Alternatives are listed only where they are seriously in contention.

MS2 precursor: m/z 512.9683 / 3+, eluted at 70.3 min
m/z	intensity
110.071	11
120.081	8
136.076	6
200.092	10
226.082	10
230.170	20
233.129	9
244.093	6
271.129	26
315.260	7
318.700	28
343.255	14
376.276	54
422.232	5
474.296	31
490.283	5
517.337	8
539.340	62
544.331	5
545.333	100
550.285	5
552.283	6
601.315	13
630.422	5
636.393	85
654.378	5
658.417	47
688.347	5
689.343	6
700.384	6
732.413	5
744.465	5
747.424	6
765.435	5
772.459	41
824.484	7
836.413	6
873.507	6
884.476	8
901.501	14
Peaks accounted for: 136.076 imm. Y; 226.082 NE-H2O internal; 230.170 cleaved tag; 244.093 NE internal; 315.260 a1; 318.700 y3 2+; 343.255 b1; 376.276 y1; 474.296 b2; 517.337 a3; 539.340 y2; 545.333 b3; 630.422 a4; 636.393 y3; 658.417 b4; 744.465 a5; 747.424 y4-H2O; 765.435 y4; 772.459 b5; 873.507 a6; 884.476 b6-NH3; 901.501 b6
Best candidate: (+229.16)-IMAINEPYK(+229.16)
Reliability: high, 99%
Theoretical neutral mass: 1535.8787 Da; Bond coverage: 8 of 8; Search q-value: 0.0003; Order taken from the database: none

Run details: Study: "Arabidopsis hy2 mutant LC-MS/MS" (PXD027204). This one is from Arabidopsis thaliana. Sample conditions: strain: Col-4; material: seedlings; genotype: wild type; medium: half-strength Murashige and Skoog, 1% sucrose, agar; fraction: 5. The peptides come from proteins digested with trypsin. Fragmentation was carried out by HCD, with Orbitrap Fusion Lumos as the instrument.